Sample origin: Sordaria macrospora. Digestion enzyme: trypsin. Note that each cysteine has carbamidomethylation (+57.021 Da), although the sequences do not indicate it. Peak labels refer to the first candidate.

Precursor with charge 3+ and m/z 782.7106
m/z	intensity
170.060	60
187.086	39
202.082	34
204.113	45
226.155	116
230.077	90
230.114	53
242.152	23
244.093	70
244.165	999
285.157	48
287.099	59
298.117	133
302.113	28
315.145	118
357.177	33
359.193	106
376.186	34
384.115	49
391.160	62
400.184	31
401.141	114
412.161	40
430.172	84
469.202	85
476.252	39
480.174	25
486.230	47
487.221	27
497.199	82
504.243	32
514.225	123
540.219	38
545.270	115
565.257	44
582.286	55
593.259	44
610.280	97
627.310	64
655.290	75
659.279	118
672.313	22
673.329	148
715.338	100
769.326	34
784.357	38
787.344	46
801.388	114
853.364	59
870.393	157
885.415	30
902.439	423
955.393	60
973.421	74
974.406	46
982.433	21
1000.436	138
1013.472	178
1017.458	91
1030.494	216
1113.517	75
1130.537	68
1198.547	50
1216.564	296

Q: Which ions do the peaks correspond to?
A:
mz,ion
202.082,a2+
226.155,y2-H2O+
230.077,b2+
230.114,int. QT
244.093,int. QD
244.165,y2+
285.157,int. GNL
287.099,b3+
302.113,int. WD
315.145,int. WQ
357.177,int. LQD
359.193,y3+
376.186,int. DFI
384.115,b4-NH3+
391.160,int. QDF
400.184,int. DGNL
401.141,b4+
430.172,int. QWD
486.230,a5+
497.199,b5-NH3+
504.243,int. LQDF
514.225,b5+
545.270,y4+
610.280,b6-NH3+
627.310,b6+
673.329,y5+
784.357,y6-NH3+
801.388,y6+
853.364,b8-NH3+
870.393,b8+
885.415,y7-NH3+
902.439,y7+
1000.436,b9-NH3+
1013.472,y8-NH3+
1017.458,b9+
1030.494,y8+
1113.517,b10-NH3+
1130.537,b10+
1216.564,y9+

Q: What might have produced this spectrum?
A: {"NDGNLLQDFIWQTQQWDPK": "very high, 99%"}

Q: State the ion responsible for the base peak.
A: m/z 244.165 is y2+: the last 2 residues (PK), charge 1+.

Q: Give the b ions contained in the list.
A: b2, b3, b4, b5, b6, b8, b9 and b10.